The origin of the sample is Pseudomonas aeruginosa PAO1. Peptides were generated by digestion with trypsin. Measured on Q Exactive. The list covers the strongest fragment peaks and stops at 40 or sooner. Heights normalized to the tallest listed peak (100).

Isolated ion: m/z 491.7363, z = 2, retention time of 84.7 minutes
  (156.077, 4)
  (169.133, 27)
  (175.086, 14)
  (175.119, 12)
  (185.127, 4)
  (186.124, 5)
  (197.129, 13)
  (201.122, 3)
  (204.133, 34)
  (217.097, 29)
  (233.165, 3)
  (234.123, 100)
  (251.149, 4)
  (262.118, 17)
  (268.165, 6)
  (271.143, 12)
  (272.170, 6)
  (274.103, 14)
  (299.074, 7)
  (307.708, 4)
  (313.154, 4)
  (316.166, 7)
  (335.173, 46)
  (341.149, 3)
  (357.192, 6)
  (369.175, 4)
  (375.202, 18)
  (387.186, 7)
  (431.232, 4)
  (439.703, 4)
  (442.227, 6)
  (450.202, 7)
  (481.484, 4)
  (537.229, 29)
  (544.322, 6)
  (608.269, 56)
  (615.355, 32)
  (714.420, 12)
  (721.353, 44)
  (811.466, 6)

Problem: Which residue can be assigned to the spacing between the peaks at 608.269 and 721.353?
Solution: Gap 113.084: leucine or isoleucine (L/I), residue mass 113.084.

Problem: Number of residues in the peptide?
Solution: Residue count: 9.

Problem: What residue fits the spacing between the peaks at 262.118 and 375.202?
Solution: With a residue mass of 113.084, leucine or isoleucine (L/I) matches the gap of 113.084.

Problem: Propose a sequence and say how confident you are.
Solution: {"NFLASDMGK": 0.99}

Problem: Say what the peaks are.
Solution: 185.127 -> int. LA, 186.124 -> y_2-H2O, 204.133 -> y_2, 234.123 -> a_2, 262.118 -> b_2, 274.103 -> int. ASD, 335.173 -> y_3, 357.192 -> b_3-H2O, 375.202 -> b_3, 387.186 -> int. LASD, 450.202 -> y_4, 537.229 -> y_5, 608.269 -> y_6, 721.353 -> y_7

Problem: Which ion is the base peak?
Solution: The signal at m/z 234.123 is annotated a_2: the first 2 residues (NF), charge 1+, minus CO.

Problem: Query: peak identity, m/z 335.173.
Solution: It is y_3 at m/z 335.173: the last 3 residues (MGK), charge 1+.

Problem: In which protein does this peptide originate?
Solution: Chaperone SurA (surA, Q9I5U3), residues 151 to 159.

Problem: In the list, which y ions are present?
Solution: y2, y3, y4, y5, y6 and y7.